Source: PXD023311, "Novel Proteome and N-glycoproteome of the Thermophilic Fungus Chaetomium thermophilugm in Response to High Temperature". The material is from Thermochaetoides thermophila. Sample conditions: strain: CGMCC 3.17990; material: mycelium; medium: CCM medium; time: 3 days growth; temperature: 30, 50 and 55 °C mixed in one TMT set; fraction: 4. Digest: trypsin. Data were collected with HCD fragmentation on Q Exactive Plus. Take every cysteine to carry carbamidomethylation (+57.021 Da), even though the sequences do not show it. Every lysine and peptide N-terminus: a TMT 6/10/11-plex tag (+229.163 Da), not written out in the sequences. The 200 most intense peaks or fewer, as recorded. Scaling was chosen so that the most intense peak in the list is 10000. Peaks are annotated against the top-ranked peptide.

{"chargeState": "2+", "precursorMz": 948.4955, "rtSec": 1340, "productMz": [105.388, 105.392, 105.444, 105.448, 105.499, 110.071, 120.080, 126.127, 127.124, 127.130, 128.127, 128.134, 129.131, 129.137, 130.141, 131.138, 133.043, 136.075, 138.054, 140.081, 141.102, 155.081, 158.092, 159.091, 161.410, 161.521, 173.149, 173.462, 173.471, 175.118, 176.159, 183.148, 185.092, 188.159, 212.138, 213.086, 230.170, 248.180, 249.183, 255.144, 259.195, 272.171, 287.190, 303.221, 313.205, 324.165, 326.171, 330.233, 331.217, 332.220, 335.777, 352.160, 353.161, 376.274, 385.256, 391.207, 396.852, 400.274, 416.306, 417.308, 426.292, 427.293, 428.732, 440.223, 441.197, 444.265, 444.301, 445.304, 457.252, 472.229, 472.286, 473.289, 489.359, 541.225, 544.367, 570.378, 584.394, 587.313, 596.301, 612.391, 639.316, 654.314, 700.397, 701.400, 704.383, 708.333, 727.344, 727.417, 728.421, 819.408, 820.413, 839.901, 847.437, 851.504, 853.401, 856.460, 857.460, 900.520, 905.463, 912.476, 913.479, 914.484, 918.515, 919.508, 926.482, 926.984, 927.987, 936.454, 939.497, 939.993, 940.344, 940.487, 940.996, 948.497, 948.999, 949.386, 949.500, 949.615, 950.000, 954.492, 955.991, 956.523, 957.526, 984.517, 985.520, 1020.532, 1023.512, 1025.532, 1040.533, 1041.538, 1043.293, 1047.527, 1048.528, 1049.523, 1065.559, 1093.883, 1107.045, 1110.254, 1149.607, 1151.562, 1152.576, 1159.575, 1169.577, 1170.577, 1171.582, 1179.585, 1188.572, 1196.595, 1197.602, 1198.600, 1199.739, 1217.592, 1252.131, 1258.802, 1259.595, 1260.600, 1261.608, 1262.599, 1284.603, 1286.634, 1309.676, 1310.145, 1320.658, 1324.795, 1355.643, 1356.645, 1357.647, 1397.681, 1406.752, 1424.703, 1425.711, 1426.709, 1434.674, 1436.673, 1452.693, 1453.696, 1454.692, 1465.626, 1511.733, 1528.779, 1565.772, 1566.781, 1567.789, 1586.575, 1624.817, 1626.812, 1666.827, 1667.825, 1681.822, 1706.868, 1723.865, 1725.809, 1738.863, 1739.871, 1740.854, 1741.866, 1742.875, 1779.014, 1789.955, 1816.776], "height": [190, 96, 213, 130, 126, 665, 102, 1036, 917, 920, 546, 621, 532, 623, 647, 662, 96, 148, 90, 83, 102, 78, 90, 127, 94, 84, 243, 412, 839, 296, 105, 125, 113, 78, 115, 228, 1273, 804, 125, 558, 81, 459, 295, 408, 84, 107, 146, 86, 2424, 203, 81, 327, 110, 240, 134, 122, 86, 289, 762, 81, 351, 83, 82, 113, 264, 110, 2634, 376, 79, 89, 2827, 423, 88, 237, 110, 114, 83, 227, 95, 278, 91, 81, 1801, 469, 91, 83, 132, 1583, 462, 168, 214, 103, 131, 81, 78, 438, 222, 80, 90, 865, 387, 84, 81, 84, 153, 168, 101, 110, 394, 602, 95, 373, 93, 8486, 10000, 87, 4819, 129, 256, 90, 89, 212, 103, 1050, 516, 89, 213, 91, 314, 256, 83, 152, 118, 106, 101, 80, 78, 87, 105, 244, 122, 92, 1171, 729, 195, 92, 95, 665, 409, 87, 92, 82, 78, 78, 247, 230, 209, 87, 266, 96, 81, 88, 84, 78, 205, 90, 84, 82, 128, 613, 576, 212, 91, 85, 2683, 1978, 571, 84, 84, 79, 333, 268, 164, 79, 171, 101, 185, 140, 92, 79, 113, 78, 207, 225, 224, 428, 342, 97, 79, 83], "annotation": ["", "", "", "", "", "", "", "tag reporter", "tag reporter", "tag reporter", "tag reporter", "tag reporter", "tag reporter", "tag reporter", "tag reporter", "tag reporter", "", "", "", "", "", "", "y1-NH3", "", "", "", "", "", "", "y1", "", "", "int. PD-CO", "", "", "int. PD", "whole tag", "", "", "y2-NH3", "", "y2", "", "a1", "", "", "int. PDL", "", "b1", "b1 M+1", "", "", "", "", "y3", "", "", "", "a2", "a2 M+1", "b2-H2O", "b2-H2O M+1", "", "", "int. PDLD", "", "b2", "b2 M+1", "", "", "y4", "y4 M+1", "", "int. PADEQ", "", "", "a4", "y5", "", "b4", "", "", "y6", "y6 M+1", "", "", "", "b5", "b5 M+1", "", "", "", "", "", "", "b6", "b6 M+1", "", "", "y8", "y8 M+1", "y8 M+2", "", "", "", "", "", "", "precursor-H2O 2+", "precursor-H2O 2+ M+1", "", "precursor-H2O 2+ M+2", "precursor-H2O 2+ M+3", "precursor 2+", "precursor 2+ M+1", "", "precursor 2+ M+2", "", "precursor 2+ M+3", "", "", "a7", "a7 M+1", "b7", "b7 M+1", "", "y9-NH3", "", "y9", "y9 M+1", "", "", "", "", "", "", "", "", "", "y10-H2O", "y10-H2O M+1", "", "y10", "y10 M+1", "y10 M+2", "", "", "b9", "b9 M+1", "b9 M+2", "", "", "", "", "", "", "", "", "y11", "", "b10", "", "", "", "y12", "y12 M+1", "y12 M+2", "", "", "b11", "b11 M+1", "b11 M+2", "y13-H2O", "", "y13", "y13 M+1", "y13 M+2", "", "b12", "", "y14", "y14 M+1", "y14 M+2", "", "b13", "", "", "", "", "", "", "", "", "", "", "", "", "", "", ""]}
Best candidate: TLPADEQPDLDSLPR (confidence 0.99)
Modified residues: only the fixed ones | Formula: C79[13C]4H135N20[15N]O29 | Theoretical neutral mass: 1894.9839 Da | Error: -3.9 ppm | Share of listed intensity explained: 80% | Bonds covered: 13 of 14 | Protein match: Glucosamine 6-phosphate N-acetyltransferase (CTHT_0015360, G0S1Z1) | Residues: 27-41 | Observed mass: 1894.976 Da | Order taken from the database: P8-D9